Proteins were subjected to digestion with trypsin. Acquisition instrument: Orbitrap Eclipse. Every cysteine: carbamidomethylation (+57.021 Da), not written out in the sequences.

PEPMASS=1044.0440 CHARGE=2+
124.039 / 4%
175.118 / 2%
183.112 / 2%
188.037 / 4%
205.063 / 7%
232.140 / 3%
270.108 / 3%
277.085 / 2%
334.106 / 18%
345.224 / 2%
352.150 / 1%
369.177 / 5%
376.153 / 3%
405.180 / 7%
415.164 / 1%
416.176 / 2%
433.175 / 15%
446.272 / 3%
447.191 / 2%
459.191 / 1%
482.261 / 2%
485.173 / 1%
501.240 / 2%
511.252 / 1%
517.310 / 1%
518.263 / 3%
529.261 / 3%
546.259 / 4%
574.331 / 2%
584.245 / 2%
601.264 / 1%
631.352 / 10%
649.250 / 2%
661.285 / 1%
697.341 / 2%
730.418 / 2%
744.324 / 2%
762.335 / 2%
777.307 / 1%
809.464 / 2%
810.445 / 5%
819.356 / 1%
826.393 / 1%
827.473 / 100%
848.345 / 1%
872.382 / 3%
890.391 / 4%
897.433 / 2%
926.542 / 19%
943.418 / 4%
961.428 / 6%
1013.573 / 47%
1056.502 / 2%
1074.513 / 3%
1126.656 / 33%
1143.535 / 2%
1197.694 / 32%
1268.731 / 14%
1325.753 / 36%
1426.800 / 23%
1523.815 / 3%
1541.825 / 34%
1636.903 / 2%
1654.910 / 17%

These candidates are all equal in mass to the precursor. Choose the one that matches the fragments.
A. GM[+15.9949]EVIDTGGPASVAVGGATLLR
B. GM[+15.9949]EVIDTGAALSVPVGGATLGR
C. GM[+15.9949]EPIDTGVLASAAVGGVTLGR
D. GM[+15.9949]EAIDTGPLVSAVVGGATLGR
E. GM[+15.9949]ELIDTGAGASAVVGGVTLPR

B, sequence GM[+15.9949]EVIDTGAALSVPVGGATLGR.

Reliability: confident
Matched peaks:
175.118 y1
232.140 y2
345.224 y3
446.272 y4
517.310 y5
574.331 y6
631.352 y7
730.418 y8
827.473 y9
926.542 y10
1013.573 y11
1126.656 y12
1197.694 y13
1268.731 y14
1325.753 y15
1426.800 y16
1541.825 y17
1654.910 y18
205.063 b2
334.106 b3
433.175 b4
546.259 b5
661.285 b6
762.335 b7
819.356 b8
890.391 b9
961.428 b10
1074.513 b11
809.464 y9-18
810.445 y9-17
1523.815 y17-18
1636.903 y18-18
270.108 b3-64
369.177 b4-64
415.164 b4-18
482.261 b5-64
744.324 b7-18
826.393 b9-64
872.382 b9-18
897.433 b10-64
943.418 b10-18
1056.502 b11-18
1143.535 b12-18
405.180 a4
518.263 a5
277.085 internal-M[+15.9949]E
376.153 internal-M[+15.9949]EV